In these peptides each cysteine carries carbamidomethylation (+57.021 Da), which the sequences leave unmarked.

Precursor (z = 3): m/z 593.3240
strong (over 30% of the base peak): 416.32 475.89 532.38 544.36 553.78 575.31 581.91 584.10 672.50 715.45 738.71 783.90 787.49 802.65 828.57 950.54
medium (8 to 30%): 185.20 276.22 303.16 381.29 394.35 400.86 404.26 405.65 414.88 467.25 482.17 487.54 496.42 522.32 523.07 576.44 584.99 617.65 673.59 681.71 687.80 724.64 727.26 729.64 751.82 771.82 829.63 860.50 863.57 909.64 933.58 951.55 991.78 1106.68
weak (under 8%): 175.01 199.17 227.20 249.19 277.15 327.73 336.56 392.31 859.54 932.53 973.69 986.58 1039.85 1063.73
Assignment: FKQPTLLYDQQIQR
Match confidence: 99%
Calculated monoisotopic mass: 1776.9523 Da
Mass error: -1.2 ppm
Intensity explained: 56%
Bonds covered: 10 of 13
Source protein: Exodeoxyribonuclease 7 large subunit (xseA, A6QH68)
Precursor neutral mass: 1776.950 Da
Ions assigned:
mz,ion
276.22,b2
303.16,y2
394.35,y6++
404.26,b3
414.88,b7++
416.32,y3
475.89,y7++
487.54,b8-H2O++
496.42,b8++
532.38,y8++
544.36,y4
553.78,b9++
672.50,y5
673.59,y5 isotope
687.80,y11++
715.45,b6
729.64,b12-H2O++
738.71,b12++
751.82,y12++
787.49,y6
802.65,b13++
828.57,b7
829.63,b7 isotope
932.53,y7-H2O
950.54,y7
951.55,y7 isotope
973.69,b8-H2O
1063.73,y8
1106.68,b9

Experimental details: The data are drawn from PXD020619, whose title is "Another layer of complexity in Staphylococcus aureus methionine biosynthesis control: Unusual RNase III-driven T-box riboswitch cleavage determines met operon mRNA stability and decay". Species of origin: Staphylococcus aureus subsp. aureus str. Newman. Recorded for this sample: strain: Newman; material: cells; medium: chemically defined medium without methionine; treatment: methionine addition after methionine deprivation; dose: 10 mM methionine. Enzyme: trypsin. Fragment masses are of low resolution, good to about 0.5 m/z.